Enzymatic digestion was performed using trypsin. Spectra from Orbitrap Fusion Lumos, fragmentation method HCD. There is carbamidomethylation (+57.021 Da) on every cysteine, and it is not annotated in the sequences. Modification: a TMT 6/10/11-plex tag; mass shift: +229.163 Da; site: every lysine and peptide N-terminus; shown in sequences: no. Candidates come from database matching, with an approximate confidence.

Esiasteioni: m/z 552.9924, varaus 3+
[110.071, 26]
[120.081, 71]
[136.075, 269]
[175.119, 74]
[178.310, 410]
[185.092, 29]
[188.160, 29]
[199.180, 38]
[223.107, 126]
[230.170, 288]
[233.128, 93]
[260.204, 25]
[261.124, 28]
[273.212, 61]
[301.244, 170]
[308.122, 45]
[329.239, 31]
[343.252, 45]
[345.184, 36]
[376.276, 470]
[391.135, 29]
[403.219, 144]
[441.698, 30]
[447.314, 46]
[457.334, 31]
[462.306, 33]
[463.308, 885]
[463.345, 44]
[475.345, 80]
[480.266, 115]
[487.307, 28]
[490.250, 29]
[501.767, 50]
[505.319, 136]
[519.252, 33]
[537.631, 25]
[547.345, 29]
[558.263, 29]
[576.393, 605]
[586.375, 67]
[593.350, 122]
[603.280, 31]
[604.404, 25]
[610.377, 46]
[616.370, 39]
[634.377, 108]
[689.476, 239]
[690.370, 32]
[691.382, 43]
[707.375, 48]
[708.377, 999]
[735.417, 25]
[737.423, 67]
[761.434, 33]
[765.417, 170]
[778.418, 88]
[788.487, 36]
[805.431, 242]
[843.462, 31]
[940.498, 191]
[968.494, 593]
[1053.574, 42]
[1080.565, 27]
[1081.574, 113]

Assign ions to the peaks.
imm. Y	136.075
tag ion	230.170
internal PY-CO	233.128
internal PY	261.124
y1	376.276
y2	463.308
b2	480.266
y3	576.393
b3	593.350
y4	689.476
b4-H2O	690.370
b4	708.377
b5	805.431
a6	940.498
b6	968.494
b7	1081.574

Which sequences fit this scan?
YSLDPYLISK (firm, 99%)